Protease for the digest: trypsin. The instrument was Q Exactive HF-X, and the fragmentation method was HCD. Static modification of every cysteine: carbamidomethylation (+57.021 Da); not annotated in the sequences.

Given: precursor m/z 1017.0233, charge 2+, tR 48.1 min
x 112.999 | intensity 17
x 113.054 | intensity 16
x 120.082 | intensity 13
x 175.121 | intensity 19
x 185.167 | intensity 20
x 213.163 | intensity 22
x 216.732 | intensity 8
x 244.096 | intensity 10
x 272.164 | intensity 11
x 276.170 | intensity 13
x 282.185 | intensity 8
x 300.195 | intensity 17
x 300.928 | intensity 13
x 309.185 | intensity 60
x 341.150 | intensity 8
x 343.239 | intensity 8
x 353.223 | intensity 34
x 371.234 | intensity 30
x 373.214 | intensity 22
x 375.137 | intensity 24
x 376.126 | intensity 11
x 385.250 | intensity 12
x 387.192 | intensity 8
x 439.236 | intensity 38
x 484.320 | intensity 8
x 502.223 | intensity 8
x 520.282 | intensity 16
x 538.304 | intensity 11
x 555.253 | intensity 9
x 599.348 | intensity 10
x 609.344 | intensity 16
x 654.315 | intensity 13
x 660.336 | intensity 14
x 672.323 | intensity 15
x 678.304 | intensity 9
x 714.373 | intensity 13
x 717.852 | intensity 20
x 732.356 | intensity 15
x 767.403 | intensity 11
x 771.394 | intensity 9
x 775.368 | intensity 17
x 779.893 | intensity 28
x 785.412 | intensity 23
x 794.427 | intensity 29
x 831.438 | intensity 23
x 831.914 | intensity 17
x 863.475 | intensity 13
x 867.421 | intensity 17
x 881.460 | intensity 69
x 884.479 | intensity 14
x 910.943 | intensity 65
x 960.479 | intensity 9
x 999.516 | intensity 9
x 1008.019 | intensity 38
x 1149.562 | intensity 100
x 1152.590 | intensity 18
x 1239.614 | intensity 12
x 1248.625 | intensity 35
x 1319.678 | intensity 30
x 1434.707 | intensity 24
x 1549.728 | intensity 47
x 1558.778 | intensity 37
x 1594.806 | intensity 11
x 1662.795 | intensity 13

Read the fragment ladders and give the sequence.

The neutral mass is 2032.032 Da for the 2+ precursor at m/z 1017.0233.

Start at 19.018 (water plus a proton) and follow the y series from the C-terminus:
y1 175.121: +156.103 = R
y2 276.170: +101.049 = T
y3 439.236: +163.066 = Y
y4 538.304: +99.068 = V
y5 609.344: +71.040 = A
y7 794.427: +185.083 = a gap that fits A + N, or G + Q (order open)
y8 881.460: +87.033 = S
y10 1149.562: +268.102 = a gap that fits H + M (order open)
y11 1248.625: +99.063 = V
y12 1319.678: +71.053 = A
y13 1434.707: +115.029 = D
y14 1549.728: +115.021 = D
y15 1662.795: +113.067 = L/I
Whole peptide (MH+) minus the last y ion: 370.24 = an unread stretch

Series: b; read from: N-terminus; start: a proton (1.007):
b2 213.163: +212.156 = a gap that fits L/I + V (order open)
b3 300.195: +87.032 = S
b4 371.234: +71.039 = A
b5 484.320: +113.086 = L/I
b6 599.348: +115.028 = D
b7 714.373: +115.025 = D
b8 785.412: +71.039 = A
b9 884.479: +99.067 = V
b11 1152.590: +268.111 = a gap that fits H + M (order open)
b12 1239.614: +87.024 = S
b? 1594.806: +355.192 = an unread stretch
Step from the final b ion to the whole peptide (MH+ - H2O): 420.22 = an unread stretch

These singly charged ions give only part of the sequence: (212.156 Da)SALDDAV(268.111 Da)S(185.083 Da)AVYTR. Leu and Ile weigh the same, so both are written L.

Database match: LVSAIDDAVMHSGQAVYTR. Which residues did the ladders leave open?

The gap of 212.156 is LV, calculated 212.152.
The gap of 268.111 is MH, calculated 268.099.
The gap of 185.083 is GQ, calculated 185.080.
Its calculated mass is 2032.005 Da, and the precursor gives 2032.032.

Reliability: 99%
Annotation:
mz,ion
175.121,y(1)
276.170,y(2)
439.236,y(3)
538.304,y(4)
609.344,y(5)
794.427,y(7)
881.460,y(8)
1149.562,y(10)
1248.625,y(11)
1319.678,y(12)
660.336,y(12) 2+
1434.707,y(13)
717.852,y(13) 2+
1549.728,y(14)
775.368,y(14) 2+
1662.795,y(15)
831.914,y(15) 2+
867.421,y(16) 2+
910.943,y(17) 2+
960.479,y(18) 2+
213.163,b(2)
300.195,b(3)
371.234,b(4)
484.320,b(5)
599.348,b(6)
714.373,b(7)
785.412,b(8)
884.479,b(9)
1152.590,b(11)
1239.614,b(12)
1594.806,b(16)
282.185,b(3)-H2O
353.223,b(4)-H2O
767.403,b(8)-H2O
185.167,a(2)
343.239,a(4)
1008.019,precursor-H2O 2+
272.164,int. SAI
387.192,int. SAID